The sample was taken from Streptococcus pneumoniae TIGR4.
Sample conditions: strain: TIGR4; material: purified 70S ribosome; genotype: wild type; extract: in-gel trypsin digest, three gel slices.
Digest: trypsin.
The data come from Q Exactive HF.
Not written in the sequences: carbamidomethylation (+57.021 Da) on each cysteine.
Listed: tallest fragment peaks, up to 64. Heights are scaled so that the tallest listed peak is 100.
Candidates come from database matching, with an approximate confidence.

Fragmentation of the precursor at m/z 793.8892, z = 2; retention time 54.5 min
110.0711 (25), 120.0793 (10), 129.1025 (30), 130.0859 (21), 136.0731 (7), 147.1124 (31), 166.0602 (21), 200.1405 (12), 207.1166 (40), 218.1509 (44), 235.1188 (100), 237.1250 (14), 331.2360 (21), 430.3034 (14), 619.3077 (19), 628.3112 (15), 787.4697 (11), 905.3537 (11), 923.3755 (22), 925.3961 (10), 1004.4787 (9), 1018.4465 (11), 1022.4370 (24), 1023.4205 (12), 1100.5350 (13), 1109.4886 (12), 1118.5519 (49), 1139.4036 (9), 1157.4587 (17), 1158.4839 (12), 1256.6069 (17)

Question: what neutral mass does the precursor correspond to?
Taking the proton mass 1.00728 off the m/z and then multiplying by 2 gives 1585.764 Da.

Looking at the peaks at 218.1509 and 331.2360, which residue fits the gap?
Here the gap is 113.0851, a match for leucine or isoleucine (L/I) with its residue mass of 113.0841.

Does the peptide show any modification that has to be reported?
No, none.

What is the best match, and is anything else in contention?
SFPHTDDEVEVIAK
Match probability: 0.99

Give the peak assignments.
[(235.1188, "int(PH)"), (1118.5519, "y10"), (218.1509, "y2"), (207.1166, "a2"), (147.1124, "y1"), (129.1025, "y1-H2O"), (110.0711, "imm. H"), (331.2360, "y3"), (130.0859, "y1-NH3"), (619.3077, "y11-H2O++"), (1157.4587, "b10"), (628.3112, "y11++"), (430.3034, "y4"), (1100.5350, "y10-H2O"), (200.1405, "y2-H2O"), (787.4697, "y7"), (120.0793, "imm. F")]

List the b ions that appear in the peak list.
b10.